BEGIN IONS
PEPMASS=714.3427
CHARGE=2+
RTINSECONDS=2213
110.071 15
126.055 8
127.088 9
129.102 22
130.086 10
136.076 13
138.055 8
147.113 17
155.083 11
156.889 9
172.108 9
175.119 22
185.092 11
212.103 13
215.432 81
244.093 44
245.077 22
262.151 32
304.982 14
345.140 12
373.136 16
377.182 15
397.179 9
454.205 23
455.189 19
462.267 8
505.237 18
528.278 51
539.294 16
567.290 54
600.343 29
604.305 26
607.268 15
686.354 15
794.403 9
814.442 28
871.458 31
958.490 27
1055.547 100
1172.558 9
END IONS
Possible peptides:
#1 AGDEPSGPIVQDSR | 99%
Molecular formula: C58H94N18O24
Theoretical neutral mass: 1426.6688 Da
Precursor error: +1.4 ppm
Intensity explained: 53%
Observed mass: 1426.671 Da
Annotation: 127.088 internal-GP-CO, 155.083 internal-GP, 175.119 y1, 185.092 internal-PS, 244.093 b3, 245.077 internal-DE, 262.151 y2, 345.140 a4, 373.136 b4, 377.182 y3, 505.237 y4, 528.278 y10++, 604.305 y5, 814.442 y7, 871.458 y8, 958.490 y9, 1055.547 y10

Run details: Digestion was done with trypsin. The fragmentation method was HCD, and the measurements were made on Q Exactive HF-X.